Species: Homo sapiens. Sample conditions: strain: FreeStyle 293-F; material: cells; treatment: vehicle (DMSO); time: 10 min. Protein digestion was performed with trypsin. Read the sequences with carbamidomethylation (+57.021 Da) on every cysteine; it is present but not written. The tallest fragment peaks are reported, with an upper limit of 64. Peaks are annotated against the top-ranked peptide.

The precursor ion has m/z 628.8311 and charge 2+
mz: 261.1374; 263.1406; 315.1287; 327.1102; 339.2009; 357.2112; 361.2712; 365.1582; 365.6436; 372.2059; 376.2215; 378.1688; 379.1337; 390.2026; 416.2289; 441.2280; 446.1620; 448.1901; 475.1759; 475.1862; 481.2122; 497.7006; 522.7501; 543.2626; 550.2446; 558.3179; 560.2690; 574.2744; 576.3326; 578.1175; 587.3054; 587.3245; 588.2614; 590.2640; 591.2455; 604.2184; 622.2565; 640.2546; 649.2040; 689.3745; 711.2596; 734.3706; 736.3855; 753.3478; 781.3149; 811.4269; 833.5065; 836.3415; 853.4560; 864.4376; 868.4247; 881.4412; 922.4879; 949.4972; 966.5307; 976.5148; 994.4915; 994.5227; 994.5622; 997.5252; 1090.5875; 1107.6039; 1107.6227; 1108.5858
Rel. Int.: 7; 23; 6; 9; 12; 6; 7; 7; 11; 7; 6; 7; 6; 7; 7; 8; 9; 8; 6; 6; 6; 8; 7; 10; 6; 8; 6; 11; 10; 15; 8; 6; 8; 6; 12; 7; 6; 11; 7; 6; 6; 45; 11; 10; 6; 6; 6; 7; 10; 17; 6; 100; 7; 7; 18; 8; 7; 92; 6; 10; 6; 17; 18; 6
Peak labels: 263.1406 is y(2), 376.2215 is y(3), 357.2112 is b(3), 734.3706 is b(6), 881.4412 is b(7), 441.2280 is b(7)^2, 994.5227 is b(8), 1107.6039 is b(9), 339.2009 is b(3)-18, 587.3245 is b(5)-18, 976.5148 is b(8)-18, 1090.5875 is b(9)-17, 966.5307 is a(8), 390.2026 is internal EFL
Ranking:
  KIDFTEFLLM, confident, 98%
Modifications: none
Elemental formula: C60H93N11O16S
Mass error: -3.7 ppm
Intensity explained: 46%
Observed mass: 1255.648 Da
Cleavage: one end was not made by the enzyme